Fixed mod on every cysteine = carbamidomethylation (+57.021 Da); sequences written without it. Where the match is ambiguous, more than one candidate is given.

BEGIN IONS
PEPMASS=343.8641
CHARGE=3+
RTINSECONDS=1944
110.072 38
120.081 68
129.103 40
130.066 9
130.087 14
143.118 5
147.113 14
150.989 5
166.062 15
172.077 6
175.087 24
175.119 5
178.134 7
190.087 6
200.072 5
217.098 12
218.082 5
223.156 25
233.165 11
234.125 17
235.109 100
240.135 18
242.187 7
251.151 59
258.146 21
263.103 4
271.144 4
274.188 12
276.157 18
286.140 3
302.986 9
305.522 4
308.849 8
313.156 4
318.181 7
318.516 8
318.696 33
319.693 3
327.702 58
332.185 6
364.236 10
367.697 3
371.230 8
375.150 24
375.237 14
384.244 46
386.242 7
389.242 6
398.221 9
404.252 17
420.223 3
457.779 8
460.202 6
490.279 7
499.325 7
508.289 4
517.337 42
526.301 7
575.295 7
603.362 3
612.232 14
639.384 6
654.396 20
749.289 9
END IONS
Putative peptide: DFLHIKEK, 99%
Modified residues: none
Elemental formula: C48H76N12O13
Precursor mass error: +4.8 ppm
Cleavages seen: 7 of 7
Measured neutral mass: 1028.570 Da
Ion assignments:
147.113  y1
276.157  y2
404.252  y3
517.337  y4
654.396  y5
327.702  y5 2+
384.244  y6 2+
457.779  y7 2+
305.522  y7 3+
263.103  b2
129.103  y1-H2O
130.087  y1-NH3
258.146  y2-H2O
386.242  y3-H2O
499.325  y4-H2O
318.696  y5-H2O 2+
375.237  y6-H2O 2+
235.109  a2
223.156  internal LH-CO
242.187  internal IK
251.151  internal LH
364.236  internal LHI
371.230  internal IKE
398.221  internal FLH
508.289  internal HIKE
110.072  imm(H)
120.081  imm(F)

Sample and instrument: organism=Homo sapiens. Proteins were subjected to digestion with trypsin. Fragmentation used: HCD.